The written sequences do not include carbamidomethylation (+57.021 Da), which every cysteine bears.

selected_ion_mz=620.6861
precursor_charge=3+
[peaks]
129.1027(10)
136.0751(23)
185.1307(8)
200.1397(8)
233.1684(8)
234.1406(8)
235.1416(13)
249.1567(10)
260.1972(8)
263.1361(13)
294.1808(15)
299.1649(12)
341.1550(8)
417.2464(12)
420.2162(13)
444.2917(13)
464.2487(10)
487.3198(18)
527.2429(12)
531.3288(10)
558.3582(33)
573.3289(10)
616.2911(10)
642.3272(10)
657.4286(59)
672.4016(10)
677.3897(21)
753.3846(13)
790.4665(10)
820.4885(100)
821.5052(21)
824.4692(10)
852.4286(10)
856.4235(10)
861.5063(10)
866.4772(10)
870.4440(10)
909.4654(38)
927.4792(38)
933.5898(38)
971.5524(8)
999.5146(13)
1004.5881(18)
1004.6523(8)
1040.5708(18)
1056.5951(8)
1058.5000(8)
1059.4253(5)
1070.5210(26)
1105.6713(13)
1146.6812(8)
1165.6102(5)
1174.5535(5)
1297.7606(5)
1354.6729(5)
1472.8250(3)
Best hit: VSEQTPLTALYVANLIK [0.90]
Mods: none
Elemental formula: C85H142N20O26
Calculated mass: 1859.0404 Da
Precursor error: -2.1 ppm
Explained intensity: 48%
Cleavages seen: 7 of 16
Precursor neutral mass: 1859.036 Da
Order not fixed by the main ion series: V1-L7, T8-A9, N14-L15, I16-K17
Interpreted peaks: y2 at 260.1972; y4 at 487.3198; y5 at 558.3582; y6 at 657.4286; y7 at 820.4885; y8 at 933.5898; y10 at 1105.6713; b9 at 927.4792; b10 at 1040.5708; y1-H2O at 129.1027; b5-H2O at 527.2429; b9-H2O at 909.4654; AL internal at 185.1307; immonium Y at 136.0751

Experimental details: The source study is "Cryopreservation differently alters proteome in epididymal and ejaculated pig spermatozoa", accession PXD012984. Sample source (organism): Sus scrofa domesticus. Experimental condition: material: spermatozoa. enzyme=trypsin. Source instrument: TripleTOF 5600.